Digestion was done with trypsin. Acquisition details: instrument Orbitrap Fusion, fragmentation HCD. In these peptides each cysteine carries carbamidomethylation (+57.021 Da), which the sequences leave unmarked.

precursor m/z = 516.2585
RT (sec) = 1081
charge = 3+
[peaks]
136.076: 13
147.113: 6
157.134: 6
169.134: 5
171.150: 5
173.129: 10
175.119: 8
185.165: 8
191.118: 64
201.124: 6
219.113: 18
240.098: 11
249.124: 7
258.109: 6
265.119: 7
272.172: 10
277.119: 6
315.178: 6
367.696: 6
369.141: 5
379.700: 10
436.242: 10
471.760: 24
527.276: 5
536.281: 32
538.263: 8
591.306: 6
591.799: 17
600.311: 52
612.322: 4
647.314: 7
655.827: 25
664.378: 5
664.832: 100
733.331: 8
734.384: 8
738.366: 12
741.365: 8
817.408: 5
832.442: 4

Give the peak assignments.
175.119 y1+
272.172 y2+
315.178 y5++
379.700 y6++
436.242 y7++
471.760 y8++
536.281 y9++
600.311 y10++
664.832 y11++
738.366 y12++
219.113 b2+
612.322 y5-NH3+
741.365 y6-NH3+
527.276 y9-H2O++
591.306 y10-H2O++
591.799 y10-NH3++
655.827 y11-H2O++
191.118 a2+
240.098 int. EQ-H2O
249.124 int. FE-CO
258.109 int. EQ
277.119 int. FE

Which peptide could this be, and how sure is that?
* AFEQEAIESNRPR - 0.99

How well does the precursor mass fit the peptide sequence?
The calculated m/z comes out at 516.2585, for an error of +0.1 ppm.

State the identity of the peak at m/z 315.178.
The signal at m/z 315.178 corresponds to y5++, namely the last 5 residues (SNRPR), charge 2+.

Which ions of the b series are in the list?
b2.